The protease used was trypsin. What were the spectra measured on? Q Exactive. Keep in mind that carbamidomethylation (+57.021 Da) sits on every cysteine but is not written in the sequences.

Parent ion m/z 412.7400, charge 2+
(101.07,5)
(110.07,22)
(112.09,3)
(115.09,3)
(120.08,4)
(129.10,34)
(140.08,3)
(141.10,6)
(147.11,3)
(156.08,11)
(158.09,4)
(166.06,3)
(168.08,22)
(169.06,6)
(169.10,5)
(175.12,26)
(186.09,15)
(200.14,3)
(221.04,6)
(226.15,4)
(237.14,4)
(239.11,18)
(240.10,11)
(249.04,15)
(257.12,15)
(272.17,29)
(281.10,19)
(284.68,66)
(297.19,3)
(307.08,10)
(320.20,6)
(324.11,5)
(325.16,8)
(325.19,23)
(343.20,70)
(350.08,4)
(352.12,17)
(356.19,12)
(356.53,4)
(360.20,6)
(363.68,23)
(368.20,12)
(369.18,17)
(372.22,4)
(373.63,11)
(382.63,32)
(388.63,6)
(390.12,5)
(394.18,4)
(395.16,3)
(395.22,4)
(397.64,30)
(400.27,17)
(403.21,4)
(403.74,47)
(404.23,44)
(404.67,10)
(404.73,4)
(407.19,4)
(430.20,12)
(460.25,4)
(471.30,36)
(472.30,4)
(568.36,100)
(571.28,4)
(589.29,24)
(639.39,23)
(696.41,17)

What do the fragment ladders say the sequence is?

With m/z 412.7400 and charge 2+, the precursor has a neutral mass of 823.465 Da.

Start at 19.018 (water plus a proton) and follow the y series from the C-terminus:
y1 175.12: +156.10 = R
y2 272.17: +97.05 = P
y3 400.27: +128.10 = K
y4 471.30: +71.03 = A
y5 568.36: +97.06 = P
y6 639.39: +71.03 = A
y7 696.41: +57.02 = G
How far from the last y ion to MH+? 128.06 = Q

b ladder (N-terminus first), start = proton (1.007):
b2 186.09: +185.08 = maybe A + N, or G + Q; order not shown
b3 257.12: +71.03 = A

The peptide comes out as QGAPAKPR, calculated mass 823.466 Da.

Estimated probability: 0.99
Explained peaks: 101.07 -> a1+ | 112.09 -> Imm-R-NH3 | 141.10 -> internal-AP-CO | 158.09 -> a2+ | 168.08 -> b2-H2O+ | 169.06 -> b2-NH3+ | 169.10 -> internal-AP | 175.12 -> y1+ | 186.09 -> b2+ | 200.14 -> internal-AK | 226.15 -> internal-KP | 239.11 -> b3-H2O+ | 240.10 -> b3-NH3+ | 257.12 -> b3+ | 272.17 -> y2+ | 284.68 -> y5++ | 297.19 -> internal-PAK | 320.20 -> y6++ | 400.27 -> y3+ | 403.74 -> precursor-H2O++ | 404.23 -> precursor-NH3++ | 471.30 -> y4+ | 568.36 -> y5+ | 639.39 -> y6+ | 696.41 -> y7+